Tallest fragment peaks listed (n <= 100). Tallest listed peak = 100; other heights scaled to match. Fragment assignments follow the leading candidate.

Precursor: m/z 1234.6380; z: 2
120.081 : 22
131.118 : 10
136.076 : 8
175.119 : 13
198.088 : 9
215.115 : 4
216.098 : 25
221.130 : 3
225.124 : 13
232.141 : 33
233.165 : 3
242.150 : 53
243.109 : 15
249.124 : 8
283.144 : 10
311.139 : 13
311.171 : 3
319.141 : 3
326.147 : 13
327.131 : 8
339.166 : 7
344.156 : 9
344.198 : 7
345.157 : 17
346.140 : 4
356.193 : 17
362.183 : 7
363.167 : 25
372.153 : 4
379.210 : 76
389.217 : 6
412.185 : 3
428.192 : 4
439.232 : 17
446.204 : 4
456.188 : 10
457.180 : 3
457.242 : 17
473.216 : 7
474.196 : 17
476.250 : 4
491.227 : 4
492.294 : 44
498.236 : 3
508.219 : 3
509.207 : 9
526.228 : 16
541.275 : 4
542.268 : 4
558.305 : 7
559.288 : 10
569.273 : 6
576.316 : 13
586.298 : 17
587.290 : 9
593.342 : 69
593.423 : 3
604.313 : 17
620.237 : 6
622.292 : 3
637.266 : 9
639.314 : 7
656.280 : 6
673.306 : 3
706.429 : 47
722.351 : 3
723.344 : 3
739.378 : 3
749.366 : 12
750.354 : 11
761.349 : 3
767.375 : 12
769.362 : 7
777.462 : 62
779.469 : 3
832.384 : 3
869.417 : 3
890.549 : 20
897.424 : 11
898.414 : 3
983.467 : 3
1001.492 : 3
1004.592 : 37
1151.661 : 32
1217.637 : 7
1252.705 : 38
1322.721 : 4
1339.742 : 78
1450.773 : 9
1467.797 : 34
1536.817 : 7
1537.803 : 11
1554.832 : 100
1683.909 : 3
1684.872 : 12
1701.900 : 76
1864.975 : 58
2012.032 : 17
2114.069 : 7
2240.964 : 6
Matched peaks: y1 +R (175.119) | y2 +G (232.141) | y3 +F (379.210) | y4 +I (492.294) | y5 +T (593.342) | y6 +L (706.429) | y7 +A (777.462) | y8 +L (890.549) | y9 +N (1004.592) | y10 +F (1151.661) | y11 +T (1252.705) | y12 +S (1339.742) | y13 +Q (1467.797) | y14 +S (1554.832) | y15 +F (1701.900) | y16 +Y (1864.975) | y17 +F (2012.032) | b2 +LQ (242.150) | b3 +N (356.193) | b4 +T (457.242) | b5 +F (604.313) | b6 +Y (767.375) | y2-NH3 (215.115) | y3-NH3 (362.183) | y5-NH3 (576.316) | y12-NH3 (1322.721) | y13-NH3 (1450.773) | y14-H2O (1536.817) | y14-NH3 (1537.803) | y15-NH3 (1684.872) | b2-NH3 (225.124) | b3-NH3 (339.166) | b4-H2O (439.232) | b5-H2O (586.298) | b6-H2O (749.366) | b6-NH3 (750.354) | b7-NH3 (897.424) | b8-H2O (983.467) | a6 (739.378) | NT-H2O internal (198.088) | NT internal (216.098) | TF-CO internal (221.130) | QN internal (243.109) | TF internal (249.124) | FY-CO internal (283.144) | FY internal (311.139) | QNT-H2O internal (326.147) | QNT internal (344.156) | NTF-H2O internal (345.157) | NTF internal (363.167) | TFY internal (412.185) | TFNL internal (476.250) | QNTF internal (491.227) | NTFY internal (526.228) | imm. F (120.081) | imm. Y (136.076)
Best candidate: LQNTFYFSQSTFNLALTIFGR
Conf.: firm
Chemical formula: C116H170N28O32
Monoisotopic mass: 2467.2536 Da
Mass error: +3.2 ppm
Source protein: Cyclin-I2 (CCNI2, Q6ZMN8)
Protein positions: 160-180
Organism: Homo sapiens
Stretches of unproven order: L1-Q2

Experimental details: This one is from Homo sapiens. Proteins were cut into peptides with trypsin. MS/MS fragmentation: HCD.